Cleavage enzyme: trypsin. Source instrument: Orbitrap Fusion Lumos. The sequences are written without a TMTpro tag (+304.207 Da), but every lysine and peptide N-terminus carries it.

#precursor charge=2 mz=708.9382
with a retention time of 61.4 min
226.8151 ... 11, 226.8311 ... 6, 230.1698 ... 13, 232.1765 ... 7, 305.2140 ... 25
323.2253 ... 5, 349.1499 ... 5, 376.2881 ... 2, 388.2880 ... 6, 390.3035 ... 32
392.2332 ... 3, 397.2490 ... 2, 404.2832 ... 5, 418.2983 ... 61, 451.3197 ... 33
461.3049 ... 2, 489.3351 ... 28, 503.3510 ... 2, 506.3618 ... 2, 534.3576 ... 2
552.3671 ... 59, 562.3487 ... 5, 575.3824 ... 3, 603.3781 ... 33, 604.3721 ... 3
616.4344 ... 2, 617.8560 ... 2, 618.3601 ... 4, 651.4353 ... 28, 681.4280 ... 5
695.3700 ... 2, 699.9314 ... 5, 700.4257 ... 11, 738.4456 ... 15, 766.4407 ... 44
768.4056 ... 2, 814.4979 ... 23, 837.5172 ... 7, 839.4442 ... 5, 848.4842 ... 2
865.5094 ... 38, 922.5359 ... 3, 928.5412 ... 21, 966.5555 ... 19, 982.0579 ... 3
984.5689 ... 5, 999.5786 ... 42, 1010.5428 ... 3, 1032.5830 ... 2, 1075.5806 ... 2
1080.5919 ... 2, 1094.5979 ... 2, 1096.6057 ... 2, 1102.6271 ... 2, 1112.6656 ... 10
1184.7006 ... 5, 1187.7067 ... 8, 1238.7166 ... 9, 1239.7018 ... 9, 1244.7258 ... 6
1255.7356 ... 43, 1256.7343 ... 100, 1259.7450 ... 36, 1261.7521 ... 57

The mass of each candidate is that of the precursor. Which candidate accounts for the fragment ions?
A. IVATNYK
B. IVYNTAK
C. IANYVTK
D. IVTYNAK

C
Compare the matched b and y ions: 4 for A, 4 for B, 12 for C and 4 for D.

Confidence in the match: 99%
Fragment assignments:
305.21 cleaved tag
349.15 ANY internal
390.30 a1
418.30 b1
451.32 y1
489.34 b2
534.36 y2-H2O
552.37 y2
575.38 a3
603.38 b3
651.44 y3
699.93 parent-H2O 2+
700.43 parent-NH3 2+
738.45 a4
766.44 b4
814.50 y4
837.52 a5
848.48 b5-NH3
865.51 b5
928.54 y5
966.56 b6
999.58 y6